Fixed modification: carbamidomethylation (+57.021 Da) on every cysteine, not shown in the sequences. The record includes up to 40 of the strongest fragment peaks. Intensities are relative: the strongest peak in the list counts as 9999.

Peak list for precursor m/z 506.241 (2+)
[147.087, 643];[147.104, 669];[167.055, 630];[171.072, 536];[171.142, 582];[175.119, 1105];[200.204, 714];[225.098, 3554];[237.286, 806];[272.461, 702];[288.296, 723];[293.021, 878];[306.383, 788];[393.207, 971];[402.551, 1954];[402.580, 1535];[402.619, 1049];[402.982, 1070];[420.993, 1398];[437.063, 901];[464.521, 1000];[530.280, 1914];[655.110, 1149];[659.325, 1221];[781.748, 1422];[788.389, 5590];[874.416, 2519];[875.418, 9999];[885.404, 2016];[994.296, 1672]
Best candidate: HSQEAFHR - near certain
Mods: none
Share of listed intensity explained: 21%
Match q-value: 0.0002
Residues the ladder does not order: A5-H7
Peak assignments:
- 225.098: b2
- 874.416: y7
- 530.280: y4
- 659.325: y5
- 175.119: y1

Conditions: Biological source: Schistosoma mansoni. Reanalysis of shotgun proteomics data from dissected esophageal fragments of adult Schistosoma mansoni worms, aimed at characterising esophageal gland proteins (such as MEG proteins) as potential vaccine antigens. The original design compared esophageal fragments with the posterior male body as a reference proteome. Recorded for this sample: material: esophageal fragment of adult worm; time: adult, 45 days after mouse infection. Peptides were produced with trypsin as the protease. Acquisition was done on Q Exactive HF.